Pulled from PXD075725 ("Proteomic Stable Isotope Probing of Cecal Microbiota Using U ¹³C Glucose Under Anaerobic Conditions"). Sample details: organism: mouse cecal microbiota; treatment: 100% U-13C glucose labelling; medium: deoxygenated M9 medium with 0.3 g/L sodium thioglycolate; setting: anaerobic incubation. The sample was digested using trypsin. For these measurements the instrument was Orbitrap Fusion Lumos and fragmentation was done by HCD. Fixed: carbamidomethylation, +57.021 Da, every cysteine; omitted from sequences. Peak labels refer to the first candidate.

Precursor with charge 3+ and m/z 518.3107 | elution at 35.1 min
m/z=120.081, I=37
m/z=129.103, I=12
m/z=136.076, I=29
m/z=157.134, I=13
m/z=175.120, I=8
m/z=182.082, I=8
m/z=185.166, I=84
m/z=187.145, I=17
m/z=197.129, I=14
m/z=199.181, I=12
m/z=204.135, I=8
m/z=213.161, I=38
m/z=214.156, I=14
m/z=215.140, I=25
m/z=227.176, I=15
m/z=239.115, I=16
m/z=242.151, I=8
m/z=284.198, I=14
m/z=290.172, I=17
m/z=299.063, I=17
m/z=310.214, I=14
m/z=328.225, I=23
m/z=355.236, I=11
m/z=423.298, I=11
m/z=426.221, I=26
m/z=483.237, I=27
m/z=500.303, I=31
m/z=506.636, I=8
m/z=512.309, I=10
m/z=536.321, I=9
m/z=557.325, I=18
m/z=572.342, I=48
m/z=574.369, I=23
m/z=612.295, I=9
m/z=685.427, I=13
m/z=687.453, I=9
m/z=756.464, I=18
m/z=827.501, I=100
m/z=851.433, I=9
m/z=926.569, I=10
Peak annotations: 175.120 is y1; 574.369 is y5; 687.453 is y6; 500.303 is y9++; 557.325 is y10++; 242.151 is b2; 536.321 is b5-H2O; 214.156 is a2; 512.309 is prec-H2O+++
Possible peptides: {"QIVVNPNTIASIKR": "probable"}
Modifications: none
Theoretical neutral mass: 1551.9097 Da
Bond coverage: 6 of 13
Observed mass: 1551.910 Da
Stretches of unproven order: Q1-I2, P6-T8, A10-K13